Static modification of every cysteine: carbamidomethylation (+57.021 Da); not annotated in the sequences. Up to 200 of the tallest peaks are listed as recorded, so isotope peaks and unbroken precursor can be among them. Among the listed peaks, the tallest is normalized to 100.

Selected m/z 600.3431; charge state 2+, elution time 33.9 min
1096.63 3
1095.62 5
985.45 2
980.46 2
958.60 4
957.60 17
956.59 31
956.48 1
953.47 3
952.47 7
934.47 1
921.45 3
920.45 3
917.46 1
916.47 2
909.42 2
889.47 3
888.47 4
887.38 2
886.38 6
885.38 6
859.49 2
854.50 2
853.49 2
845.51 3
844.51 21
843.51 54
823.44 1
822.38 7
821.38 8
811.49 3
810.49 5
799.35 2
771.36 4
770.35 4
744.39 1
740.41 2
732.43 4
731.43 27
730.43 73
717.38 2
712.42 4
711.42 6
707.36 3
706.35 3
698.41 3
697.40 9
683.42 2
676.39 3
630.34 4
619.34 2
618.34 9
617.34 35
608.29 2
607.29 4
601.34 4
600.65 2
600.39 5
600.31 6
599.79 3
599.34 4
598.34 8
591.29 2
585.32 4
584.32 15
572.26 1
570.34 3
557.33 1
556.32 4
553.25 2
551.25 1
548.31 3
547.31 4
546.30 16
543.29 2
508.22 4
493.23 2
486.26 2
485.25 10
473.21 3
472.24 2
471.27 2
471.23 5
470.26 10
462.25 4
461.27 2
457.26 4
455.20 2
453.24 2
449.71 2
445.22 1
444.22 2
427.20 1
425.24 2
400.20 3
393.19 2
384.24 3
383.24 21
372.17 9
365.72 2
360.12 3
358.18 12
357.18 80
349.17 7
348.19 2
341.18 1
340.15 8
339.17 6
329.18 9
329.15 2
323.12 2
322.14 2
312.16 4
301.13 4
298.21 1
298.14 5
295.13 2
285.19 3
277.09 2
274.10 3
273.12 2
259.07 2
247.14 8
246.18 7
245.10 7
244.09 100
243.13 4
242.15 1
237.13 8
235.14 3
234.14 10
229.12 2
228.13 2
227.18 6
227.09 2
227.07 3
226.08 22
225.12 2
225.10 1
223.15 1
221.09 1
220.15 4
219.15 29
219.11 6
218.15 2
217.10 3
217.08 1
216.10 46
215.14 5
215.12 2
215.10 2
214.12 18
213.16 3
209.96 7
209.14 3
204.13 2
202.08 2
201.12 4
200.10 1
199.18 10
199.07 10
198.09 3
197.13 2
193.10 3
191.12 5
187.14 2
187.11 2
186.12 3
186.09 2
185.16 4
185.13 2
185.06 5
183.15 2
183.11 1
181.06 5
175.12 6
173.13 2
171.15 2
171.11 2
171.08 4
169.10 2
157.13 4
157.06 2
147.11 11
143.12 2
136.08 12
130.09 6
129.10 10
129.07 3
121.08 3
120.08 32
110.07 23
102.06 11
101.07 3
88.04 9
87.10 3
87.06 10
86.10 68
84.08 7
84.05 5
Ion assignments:
- 147.11: y1
- 246.18: y2
- 383.24: y3
- 546.30: y4
- 617.34: y5
- 730.43: y6
- 365.72: y6 2+
- 843.51: y7
- 956.59: y8
- 244.09: b2
- 357.18: b3
- 470.26: b4
- 129.10: y1-H2O
- 130.09: y1-NH3
- 226.08: b2-H2O
- 227.07: b2-NH3
- 339.17: b3-H2O
- 340.15: b3-NH3
- 453.24: b4-NH3
- 87.06: a1
- 216.10: a2
- 329.18: a3
- 157.13: internal IA-CO
- 185.13: internal IA
- 199.18: internal LI-CO
- 209.14: internal HV-CO
- 215.14: internal EL-CO
- 225.12: internal EL-H2O
- 227.18: internal LI
- 237.13: internal HV
- 243.13: internal EL
- 298.21: internal IIA
- 301.13: internal YH
- 348.19: internal IAY
- 372.17: internal AYH
- 400.20: internal YHV
- 461.27: internal IIAY
- 471.23: internal AYHV
- 485.25: internal IAYH
- 84.05: immonium E-H2O
- 84.08: immonium K-NH3
- 86.10: immonium L/I
- 102.06: immonium E
- 110.07: immonium H
- 136.08: immonium Y
- 87.10: immonium L/I iso1
- 217.10: a2 iso1
- 227.09: b2-H2O iso1
- 245.10: b2 iso1
- 358.18: b3 iso1
- 384.24: y3 iso1
- 471.27: b4 iso1
- 472.24: internal AYHV iso1
- 486.26: internal IAYH iso1
- 547.31: y4 iso1
- 618.34: y5 iso1
- 619.34: y5 iso2
- 731.43: y6 iso1
- 732.43: y6 iso2
- 844.51: y7 iso1
- 845.51: y7 iso2
- 957.60: y8 iso1
- 958.60: y8 iso2
Best hit: NELIIAYHVK (confidence 0.99)
Mods: none
Precursor error: +0.5 ppm
Bonds covered: 8 of 9
Protein match: NADH pyrophosphatase I of the Nudix family of hydrolases (H16_A2761, Q0K831)
Location: 110-119
Measured neutral mass: 1198.672 Da
Order not shown by the fragments: N1-E2

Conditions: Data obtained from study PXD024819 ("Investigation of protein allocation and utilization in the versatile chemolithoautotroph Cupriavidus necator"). In terms of species, the sample is from Cupriavidus necator H16. Experimental condition: strain: H16 (DSM 428); genome: GCA_000009285.2; material: whole cells; setting: chemostat steady state; medium: minimal medium, ammonium limitation (fructose carbon source); dilution rate: 0.20 per hour. The proteins had been digested by trypsin. These are HCD spectra acquired on Q Exactive HF.